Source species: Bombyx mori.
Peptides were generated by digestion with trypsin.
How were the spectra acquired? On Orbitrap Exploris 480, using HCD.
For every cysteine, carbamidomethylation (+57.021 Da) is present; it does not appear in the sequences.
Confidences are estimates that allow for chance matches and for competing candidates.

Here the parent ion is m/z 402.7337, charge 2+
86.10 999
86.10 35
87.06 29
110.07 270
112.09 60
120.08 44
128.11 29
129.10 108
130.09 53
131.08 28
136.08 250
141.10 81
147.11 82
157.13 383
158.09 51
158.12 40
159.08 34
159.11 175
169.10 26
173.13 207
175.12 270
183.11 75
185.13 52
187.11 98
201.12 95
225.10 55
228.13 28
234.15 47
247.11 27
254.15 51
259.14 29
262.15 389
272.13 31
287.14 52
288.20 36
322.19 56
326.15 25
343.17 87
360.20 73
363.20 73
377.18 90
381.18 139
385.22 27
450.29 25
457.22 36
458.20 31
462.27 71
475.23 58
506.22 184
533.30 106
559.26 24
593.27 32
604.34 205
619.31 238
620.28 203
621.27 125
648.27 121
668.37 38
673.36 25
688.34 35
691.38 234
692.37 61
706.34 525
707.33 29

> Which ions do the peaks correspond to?
86.10: imm L/I, 112.09: imm R-NH3, 158.09: y1-NH3, 173.13: a2, 175.12: y1, 183.11: b2-H2O, 201.12: b2, 254.15: b3-H2O, 259.14: y2-NH3, 363.20: y3, 462.27: y4, 533.30: y5, 604.34: y6, 673.36: y7-H2O, 691.38: y7

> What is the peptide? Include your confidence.
LSAAVSTR
P(correct): 99%
Close rivals: none found

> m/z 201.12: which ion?
At m/z 201.12 the ion is b2, which denotes the first 2 residues (LS), charge 1+.

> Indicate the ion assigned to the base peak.
The m/z 86.10 peak is imm L/I, meaning the immonium ion of leucine or isoleucine.

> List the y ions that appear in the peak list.
y1, y3, y4, y5, y6 and y7.

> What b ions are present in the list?
b2.